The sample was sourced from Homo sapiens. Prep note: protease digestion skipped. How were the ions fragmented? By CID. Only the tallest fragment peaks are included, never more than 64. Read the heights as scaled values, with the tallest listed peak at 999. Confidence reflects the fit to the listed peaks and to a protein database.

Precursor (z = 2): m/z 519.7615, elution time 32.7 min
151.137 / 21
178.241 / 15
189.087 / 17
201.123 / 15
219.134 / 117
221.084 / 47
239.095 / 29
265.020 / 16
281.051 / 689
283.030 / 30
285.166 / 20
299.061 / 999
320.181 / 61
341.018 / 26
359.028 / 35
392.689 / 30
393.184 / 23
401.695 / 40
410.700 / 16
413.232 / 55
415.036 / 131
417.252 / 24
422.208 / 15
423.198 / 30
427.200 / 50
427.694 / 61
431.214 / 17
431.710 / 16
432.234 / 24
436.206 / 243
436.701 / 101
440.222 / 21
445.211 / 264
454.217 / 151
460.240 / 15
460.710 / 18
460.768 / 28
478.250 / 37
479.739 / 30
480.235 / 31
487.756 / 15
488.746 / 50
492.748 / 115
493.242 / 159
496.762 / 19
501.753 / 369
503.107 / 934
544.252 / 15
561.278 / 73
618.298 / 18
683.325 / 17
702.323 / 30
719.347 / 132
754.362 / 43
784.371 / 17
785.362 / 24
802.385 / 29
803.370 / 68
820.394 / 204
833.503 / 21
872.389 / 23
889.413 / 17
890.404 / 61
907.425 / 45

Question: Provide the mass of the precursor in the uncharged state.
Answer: Using (m/z − 1.00728) × 2, the mass is 1037.508 Da.

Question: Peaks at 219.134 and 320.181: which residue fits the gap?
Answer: The gap is 101.047, which matches threonine (T), residue mass 101.048.

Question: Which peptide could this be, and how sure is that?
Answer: QRFEGTTSL
Chance of being right: 90%

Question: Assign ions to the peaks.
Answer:
b8-H2O²⁺ 445.211
b7 820.394
b8²⁺ 454.217
b6 719.347
y2 219.134
b4 561.278
b7-NH3 803.370
y3 320.181
b8-NH3 890.404
b8 907.425
y7 754.362
b7-H2O²⁺ 401.695
y5 478.250
b6-NH3 702.323
b7-H2O 802.385
b3 432.234
b2 285.166
b5 618.298
b8-H2O 889.413
b7²⁺ 410.700
b4-NH3 544.252
y5-H2O 460.240
y2-H2O 201.123

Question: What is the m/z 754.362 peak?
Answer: m/z 754.362 is identified as y7, representing the last 7 residues (FEGTTSL), charge 1+.